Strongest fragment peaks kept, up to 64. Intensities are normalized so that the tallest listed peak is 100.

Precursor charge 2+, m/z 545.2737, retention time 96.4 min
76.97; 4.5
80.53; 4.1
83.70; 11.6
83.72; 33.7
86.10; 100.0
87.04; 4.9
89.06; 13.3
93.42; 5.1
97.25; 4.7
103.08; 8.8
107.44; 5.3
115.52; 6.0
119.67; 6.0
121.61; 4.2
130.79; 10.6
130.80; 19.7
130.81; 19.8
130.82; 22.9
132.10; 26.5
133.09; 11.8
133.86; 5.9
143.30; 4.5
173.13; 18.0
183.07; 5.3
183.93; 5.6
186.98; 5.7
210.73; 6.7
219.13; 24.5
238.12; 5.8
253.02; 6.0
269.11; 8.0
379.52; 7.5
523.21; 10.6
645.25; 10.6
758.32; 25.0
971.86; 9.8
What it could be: {"MHDFNLISI": "confident"}
Elemental formula: C49H76N12O14S; Precursor mass error: +0.3 ppm; Backbone bonds with an ion: 5 of 8; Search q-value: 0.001; From protein: Polycomb protein SUZ12 (SUZ12, Q15022); Species: Homo sapiens; Measured neutral mass: 1088.533 Da; Residues whose order the peaks leave open: M1-H2, D3-N5
Explained peaks:
76.97; 4.5 (n/a)
80.53; 4.1 (n/a)
83.70; 11.6 (n/a)
83.72; 33.7 (n/a)
86.10; 100.0 (immonium L/I)
87.04; 4.9 (n/a)
89.06; 13.3 (n/a)
93.42; 5.1 (n/a)
97.25; 4.7 (n/a)
103.08; 8.8 (n/a)
107.44; 5.3 (n/a)
115.52; 6.0 (n/a)
119.67; 6.0 (n/a)
121.61; 4.2 (n/a)
130.79; 10.6 (n/a)
130.80; 19.7 (n/a)
130.81; 19.8 (n/a)
130.82; 22.9 (n/a)
132.10; 26.5 (y1)
133.09; 11.8 (n/a)
133.86; 5.9 (n/a)
143.30; 4.5 (n/a)
173.13; 18.0 (n/a)
183.07; 5.3 (n/a)
183.93; 5.6 (n/a)
186.98; 5.7 (n/a)
210.73; 6.7 (n/a)
219.13; 24.5 (y2)
238.12; 5.8 (n/a)
253.02; 6.0 (n/a)
269.11; 8.0 (b2)
379.52; 7.5 (n/a)
523.21; 10.6 (n/a)
645.25; 10.6 (b5)
758.32; 25.0 (b6)
971.86; 9.8 (n/a)

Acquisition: This sample is of Homo sapiens origin. Recorded for this sample: material: leukemic blasts; clinical group: acute myeloid leukemia; extract: MHC class I peptides. Digestion protocol: none (no protease). Tandem mass spectra were obtained on Q Exactive HF.